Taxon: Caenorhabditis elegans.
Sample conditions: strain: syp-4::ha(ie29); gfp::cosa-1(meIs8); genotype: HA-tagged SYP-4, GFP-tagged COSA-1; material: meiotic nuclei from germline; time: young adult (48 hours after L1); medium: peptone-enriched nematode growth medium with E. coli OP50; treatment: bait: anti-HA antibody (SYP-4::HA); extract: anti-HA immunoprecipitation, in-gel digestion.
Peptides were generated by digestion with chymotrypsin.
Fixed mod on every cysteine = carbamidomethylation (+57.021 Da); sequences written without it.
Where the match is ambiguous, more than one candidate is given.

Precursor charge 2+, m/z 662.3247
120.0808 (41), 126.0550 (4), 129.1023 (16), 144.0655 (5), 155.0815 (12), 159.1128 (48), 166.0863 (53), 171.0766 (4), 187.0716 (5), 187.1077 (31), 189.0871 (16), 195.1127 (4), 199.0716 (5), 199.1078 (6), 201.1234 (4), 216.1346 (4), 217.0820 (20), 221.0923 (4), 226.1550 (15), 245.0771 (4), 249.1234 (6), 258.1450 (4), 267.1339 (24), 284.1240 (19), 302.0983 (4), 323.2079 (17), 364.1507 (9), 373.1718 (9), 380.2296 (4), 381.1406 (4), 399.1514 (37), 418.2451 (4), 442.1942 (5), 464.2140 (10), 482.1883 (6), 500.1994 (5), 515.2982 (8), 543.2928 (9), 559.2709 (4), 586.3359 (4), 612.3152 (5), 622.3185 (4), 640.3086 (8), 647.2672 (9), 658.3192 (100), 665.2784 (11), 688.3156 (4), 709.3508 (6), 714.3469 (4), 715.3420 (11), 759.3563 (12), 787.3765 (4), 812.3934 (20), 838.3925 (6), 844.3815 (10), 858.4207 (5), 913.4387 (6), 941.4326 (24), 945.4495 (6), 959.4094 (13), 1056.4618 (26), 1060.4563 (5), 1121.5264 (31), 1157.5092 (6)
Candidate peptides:
* SVADIESKDVNF (99%)
Modifications: none | Bonds covered: 8 of 11 | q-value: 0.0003 | From protein: T-complex protein 1 subunit epsilon (cct-5, P47209) | Precursor neutral mass: 1322.635 Da
Labelled peaks:
- 166.0863: y1 +F
- 622.3185: y5
- 709.3508: y6 +S
- 838.3925: y7 +E
- 187.1077: b2 +SV
- 258.1450: b3 +A
- 373.1718: b4 +D
- 945.4495: b9
- 159.1128: a2
- 120.0808: immonium F